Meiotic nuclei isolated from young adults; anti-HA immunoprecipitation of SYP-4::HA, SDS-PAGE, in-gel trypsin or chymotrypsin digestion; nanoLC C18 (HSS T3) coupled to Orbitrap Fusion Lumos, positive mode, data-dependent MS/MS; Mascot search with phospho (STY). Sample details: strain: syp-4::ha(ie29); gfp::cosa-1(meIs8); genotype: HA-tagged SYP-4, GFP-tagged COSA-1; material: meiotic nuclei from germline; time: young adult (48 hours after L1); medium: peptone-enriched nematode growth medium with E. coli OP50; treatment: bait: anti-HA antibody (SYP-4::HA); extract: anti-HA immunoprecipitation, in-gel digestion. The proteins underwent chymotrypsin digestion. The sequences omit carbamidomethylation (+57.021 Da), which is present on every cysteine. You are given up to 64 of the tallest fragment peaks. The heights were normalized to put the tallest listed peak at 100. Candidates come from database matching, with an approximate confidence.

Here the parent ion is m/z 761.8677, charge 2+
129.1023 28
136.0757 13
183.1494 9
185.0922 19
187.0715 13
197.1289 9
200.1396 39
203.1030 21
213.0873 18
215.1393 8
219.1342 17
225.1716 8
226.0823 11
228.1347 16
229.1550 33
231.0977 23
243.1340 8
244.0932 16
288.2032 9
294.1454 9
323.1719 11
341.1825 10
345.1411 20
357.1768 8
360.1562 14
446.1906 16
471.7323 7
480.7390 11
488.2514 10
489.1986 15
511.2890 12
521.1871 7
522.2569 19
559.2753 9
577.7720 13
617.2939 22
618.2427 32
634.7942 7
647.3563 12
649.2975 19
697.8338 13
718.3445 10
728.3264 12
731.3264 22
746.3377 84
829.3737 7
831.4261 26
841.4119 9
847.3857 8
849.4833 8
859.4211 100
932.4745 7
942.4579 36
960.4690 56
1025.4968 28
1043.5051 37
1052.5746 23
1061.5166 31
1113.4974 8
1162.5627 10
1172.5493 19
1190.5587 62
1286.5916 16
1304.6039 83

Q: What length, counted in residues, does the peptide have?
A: 13 residues.

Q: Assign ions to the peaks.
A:
| m/z | ion |
|---|---|
| 185.0922 | internal-PD-CO |
| 197.1289 | internal-IT-H2O |
| 200.1396 | internal-NI-CO |
| 203.1030 | internal-TT |
| 213.0873 | internal-PD |
| 215.1393 | internal-IT |
| 219.1342 | y2 |
| 226.0823 | internal-EN-H2O |
| 228.1347 | internal-NI |
| 231.0977 | internal-TE |
| 243.1340 | internal-EI |
| 244.0932 | internal-EN |
| 323.1719 | b3-H2O |
| 341.1825 | b3 |
| 345.1411 | internal-TEN |
| 357.1768 | internal-ENI |
| 360.1562 | internal-PDF |
| 446.1906 | internal-TTEN |
| 471.7323 | b8-H2O++ |
| 480.7390 | b8++ |
| 488.2514 | b4 |
| 489.1986 | internal-PDFE |
| 521.1871 | internal-DFEE |
| 522.2569 | b9-H2O++ |
| 617.2939 | b5 |
| 618.2427 | internal-PDFEE |
| 718.3445 | a6 |
| 728.3264 | b6-H2O |
| 731.3264 | internal-PDFEEI |
| 746.3377 | b6 |
| 831.4261 | a7 |
| 841.4119 | b7-H2O |
| 859.4211 | b7 |
| 932.4745 | a8 |
| 942.4579 | b8-H2O |
| 960.4690 | b8 |
| 1043.5051 | b9-H2O |
| 1061.5166 | b9 |
| 1162.5627 | a10 |
| 1172.5493 | b10-H2O |
| 1190.5587 | b10 |
| 1286.5916 | b11-H2O |
| 1304.6039 | b11 |

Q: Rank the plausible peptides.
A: {"KPDFEEITTENIS": "99%"}

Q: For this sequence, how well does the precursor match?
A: Computed m/z 761.8672, giving +0.6 ppm error.

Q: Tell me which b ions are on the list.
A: b3, b4, b5, b6, b7, b8, b9, b10 and b11.